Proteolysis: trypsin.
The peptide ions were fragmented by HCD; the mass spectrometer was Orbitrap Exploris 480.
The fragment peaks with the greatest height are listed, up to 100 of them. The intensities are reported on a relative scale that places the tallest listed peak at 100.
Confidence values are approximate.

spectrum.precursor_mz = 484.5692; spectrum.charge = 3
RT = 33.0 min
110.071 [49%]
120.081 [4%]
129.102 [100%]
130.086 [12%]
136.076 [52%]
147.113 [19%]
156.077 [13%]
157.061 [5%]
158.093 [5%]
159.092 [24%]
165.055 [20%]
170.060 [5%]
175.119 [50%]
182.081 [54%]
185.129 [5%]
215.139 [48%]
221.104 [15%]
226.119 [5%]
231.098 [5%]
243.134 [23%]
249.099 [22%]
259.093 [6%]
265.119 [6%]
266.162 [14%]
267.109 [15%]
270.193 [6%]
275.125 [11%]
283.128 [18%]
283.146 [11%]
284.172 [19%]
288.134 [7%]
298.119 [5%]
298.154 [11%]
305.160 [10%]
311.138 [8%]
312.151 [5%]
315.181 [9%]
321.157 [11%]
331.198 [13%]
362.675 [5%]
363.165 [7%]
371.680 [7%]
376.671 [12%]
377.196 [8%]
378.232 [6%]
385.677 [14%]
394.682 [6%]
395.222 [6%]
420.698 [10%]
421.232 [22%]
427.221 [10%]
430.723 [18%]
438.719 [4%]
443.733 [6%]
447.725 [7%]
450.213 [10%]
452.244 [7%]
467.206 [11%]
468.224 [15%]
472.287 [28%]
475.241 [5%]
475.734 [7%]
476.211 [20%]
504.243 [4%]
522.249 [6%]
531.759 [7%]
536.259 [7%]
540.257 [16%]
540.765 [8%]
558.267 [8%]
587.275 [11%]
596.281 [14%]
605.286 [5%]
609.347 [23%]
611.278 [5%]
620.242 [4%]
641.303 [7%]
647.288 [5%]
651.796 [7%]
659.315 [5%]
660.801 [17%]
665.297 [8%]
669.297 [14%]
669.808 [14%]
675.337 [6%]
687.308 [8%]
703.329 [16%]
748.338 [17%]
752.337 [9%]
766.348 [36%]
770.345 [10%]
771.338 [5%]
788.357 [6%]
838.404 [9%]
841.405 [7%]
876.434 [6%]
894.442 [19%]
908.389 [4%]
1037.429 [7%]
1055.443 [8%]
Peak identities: y1 147.11; y2 284.17; y3 421.23; y4 536.26; y5 665.30; y6 766.35; y7 894.44; y7^2+ 447.73; y8^2+ 540.77; y9^2+ 605.29; y10^2+ 669.81; b2 243.13; y1-18 129.10; y1-17 130.09; y2-18 266.16; y5-18 647.29; y6-18 748.34; y7-18 876.43; y7-18^2+ 438.72; y8-18^2+ 531.76; y9-18^2+ 596.28; y10-18^2+ 660.80; b7-17^2+ 450.21; a2 215.14; immonium H 110.07; immonium W 159.09
Best candidate: LEEWKTEDHHK (confidence 99%)
PTMs: none; Molecular formula: C64H94N18O21; Cleavages seen: 10 of 10; Order taken from the database: none